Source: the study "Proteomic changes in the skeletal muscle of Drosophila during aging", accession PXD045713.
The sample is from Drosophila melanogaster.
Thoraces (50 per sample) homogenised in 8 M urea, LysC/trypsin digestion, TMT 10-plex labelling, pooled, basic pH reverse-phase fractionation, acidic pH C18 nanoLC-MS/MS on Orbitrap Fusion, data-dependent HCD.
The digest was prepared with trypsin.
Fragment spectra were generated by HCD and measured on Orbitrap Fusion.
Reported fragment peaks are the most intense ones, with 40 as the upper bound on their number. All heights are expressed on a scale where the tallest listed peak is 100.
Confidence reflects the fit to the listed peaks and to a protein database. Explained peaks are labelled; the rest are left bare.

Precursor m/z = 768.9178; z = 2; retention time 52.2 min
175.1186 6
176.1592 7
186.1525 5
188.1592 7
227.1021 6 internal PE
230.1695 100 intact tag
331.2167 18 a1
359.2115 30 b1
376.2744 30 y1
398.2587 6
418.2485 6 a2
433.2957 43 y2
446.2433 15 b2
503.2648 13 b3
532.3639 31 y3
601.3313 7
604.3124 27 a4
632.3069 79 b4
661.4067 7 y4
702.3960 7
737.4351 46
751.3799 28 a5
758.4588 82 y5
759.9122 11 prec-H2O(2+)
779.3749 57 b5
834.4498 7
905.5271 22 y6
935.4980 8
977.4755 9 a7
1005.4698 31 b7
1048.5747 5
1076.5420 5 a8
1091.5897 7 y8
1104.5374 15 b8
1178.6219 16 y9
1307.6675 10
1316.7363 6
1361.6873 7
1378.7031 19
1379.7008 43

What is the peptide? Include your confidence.
[TMT6plex]-ESGEFPEVGK[TMT6plex], high, 99%